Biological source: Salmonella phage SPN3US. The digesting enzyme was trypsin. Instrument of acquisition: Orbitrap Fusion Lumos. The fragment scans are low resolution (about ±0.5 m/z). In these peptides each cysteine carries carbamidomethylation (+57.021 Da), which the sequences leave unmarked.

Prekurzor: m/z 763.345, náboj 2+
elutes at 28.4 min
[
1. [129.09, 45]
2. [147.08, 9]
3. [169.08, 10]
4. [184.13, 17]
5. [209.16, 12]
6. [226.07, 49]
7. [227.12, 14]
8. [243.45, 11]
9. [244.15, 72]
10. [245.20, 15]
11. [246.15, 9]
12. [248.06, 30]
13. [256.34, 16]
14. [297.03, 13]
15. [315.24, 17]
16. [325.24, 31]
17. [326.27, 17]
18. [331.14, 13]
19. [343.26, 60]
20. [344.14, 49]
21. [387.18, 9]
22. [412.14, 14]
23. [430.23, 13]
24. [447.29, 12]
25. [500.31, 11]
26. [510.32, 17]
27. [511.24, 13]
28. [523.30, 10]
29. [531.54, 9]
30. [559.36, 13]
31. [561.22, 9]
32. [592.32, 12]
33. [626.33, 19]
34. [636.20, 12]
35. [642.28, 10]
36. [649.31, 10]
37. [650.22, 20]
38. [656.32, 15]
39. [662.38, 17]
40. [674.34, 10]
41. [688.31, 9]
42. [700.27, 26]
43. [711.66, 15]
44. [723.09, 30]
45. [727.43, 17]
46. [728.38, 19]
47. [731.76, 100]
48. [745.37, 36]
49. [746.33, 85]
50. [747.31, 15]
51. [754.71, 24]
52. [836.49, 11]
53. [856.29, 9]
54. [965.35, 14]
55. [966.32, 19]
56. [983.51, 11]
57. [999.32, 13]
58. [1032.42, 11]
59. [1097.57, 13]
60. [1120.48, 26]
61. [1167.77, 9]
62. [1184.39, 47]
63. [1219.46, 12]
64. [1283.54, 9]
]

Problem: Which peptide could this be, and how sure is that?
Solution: DKVSNQQTDDM[Oxidation]TK 0.99

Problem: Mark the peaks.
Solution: 147.08 = y1, 248.06 = y2, 510.32 = y4, 592.32 = y10^2, 244.15 = b2, 343.26 = b3, 430.23 = b4, 129.09 = y1-18, 965.35 = y8-17, 226.07 = b2-18, 325.24 = b3-18, 412.14 = b4-18, 315.24 = a3, 754.71 = precursor-18^2

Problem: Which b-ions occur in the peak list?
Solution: b2, b3 and b4.

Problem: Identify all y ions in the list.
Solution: y1, y2, y4 and y10.

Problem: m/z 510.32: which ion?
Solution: At m/z 510.32: y4, corresponding to the last 4 residues (DMTK), charge 1+.

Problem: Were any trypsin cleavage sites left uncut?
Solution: 1, on the C-terminal side of K2.